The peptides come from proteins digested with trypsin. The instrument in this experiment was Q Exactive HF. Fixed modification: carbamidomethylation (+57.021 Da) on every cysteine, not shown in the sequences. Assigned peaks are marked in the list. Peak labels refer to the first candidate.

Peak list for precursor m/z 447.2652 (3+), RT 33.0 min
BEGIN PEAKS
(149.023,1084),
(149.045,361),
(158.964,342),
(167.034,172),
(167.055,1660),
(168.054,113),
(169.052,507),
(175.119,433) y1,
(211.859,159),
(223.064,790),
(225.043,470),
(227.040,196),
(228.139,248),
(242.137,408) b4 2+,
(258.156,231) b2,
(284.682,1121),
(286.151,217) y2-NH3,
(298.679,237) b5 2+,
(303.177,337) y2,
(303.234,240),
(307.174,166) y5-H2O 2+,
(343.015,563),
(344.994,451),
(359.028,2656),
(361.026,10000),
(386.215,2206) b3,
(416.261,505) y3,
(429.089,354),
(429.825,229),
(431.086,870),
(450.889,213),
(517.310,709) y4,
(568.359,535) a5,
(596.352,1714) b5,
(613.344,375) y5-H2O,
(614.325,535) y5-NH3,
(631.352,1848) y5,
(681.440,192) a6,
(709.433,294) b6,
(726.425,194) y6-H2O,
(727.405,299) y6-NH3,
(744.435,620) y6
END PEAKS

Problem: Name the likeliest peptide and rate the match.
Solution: TRQPLINTLQR
Probability correct: 99%